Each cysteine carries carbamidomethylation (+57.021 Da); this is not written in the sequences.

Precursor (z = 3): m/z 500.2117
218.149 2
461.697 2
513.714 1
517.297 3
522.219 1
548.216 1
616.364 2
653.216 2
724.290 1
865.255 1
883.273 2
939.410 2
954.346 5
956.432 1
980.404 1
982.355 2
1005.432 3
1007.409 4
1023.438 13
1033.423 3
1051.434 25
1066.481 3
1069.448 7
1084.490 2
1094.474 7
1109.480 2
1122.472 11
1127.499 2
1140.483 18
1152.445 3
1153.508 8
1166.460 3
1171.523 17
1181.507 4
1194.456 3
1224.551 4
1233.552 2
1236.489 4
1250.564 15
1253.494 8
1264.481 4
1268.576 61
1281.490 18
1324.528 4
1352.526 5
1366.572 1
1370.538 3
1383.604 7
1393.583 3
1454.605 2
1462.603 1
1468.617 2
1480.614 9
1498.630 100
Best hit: not identified
Measured neutral mass: 1497.613 Da

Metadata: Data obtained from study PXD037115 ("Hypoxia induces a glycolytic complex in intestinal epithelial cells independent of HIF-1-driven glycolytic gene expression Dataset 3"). Sample from Homo sapiens. Experimental condition: strain: Caco-2; material: cells. Proteolysis: trypsin. Instrument = Q Exactive. Multiply charged fragments may be listed at their singly charged m/z, since the data were charge-deconvoluted.